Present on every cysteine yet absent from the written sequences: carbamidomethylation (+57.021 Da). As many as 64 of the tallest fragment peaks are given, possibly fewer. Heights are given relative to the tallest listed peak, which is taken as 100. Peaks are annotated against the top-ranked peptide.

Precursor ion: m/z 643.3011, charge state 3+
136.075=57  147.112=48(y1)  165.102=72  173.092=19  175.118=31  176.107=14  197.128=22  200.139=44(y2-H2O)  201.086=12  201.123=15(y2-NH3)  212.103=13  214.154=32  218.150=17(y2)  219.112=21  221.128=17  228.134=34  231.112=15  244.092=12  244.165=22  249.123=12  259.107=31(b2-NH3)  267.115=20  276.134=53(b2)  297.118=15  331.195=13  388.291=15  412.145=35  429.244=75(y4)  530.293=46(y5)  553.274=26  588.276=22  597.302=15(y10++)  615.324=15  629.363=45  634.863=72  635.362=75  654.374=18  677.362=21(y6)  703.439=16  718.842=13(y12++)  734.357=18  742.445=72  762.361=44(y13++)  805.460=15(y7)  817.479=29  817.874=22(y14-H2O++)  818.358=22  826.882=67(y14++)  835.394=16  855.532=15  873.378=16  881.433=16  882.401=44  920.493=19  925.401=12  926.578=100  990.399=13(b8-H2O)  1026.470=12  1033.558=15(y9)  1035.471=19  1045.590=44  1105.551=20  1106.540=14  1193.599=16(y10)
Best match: FQESNECLDKFTPNAK (firm)
Modified residues: only the fixed ones | Calculated mass: 1926.8782 Da | Error: +1.7 ppm | Taxon: Nasonia vitripennis | Observed mass: 1926.881 Da | Residues whose order the peaks leave open: F1-Q2, N5-E6, L8-D9, P13-N14

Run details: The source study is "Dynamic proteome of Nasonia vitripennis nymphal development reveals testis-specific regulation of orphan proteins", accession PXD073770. The sample was prepared from Nasonia vitripennis. Protease used: trypsin. MS used: Q Exactive HF.